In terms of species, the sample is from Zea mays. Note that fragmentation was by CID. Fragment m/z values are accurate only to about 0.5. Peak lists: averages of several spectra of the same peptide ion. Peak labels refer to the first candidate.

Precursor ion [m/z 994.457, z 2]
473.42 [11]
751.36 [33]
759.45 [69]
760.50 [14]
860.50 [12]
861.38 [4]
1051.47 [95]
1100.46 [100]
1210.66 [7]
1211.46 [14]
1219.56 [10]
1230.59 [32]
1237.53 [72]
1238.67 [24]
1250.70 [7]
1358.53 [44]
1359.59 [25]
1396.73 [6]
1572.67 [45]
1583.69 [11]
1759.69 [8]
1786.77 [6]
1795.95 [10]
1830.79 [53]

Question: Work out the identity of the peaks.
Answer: {"751.36": "y5", "1100.46": "y7", "1358.53": "y9", "1572.67": "y11", "759.45": "b5", "1051.47": "b7", "1237.53": "b8", "1583.69": "b10", "1211.46": "y8-H2O", "1219.56": "b8-H2O", "860.50": "a6", "760.50": "b5 iso1", "1238.67": "b8 iso1", "1359.59": "y9 iso1"}

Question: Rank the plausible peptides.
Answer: {"[+229.1629]-GETLEEYWWC[+57.0215]TER": 0.99}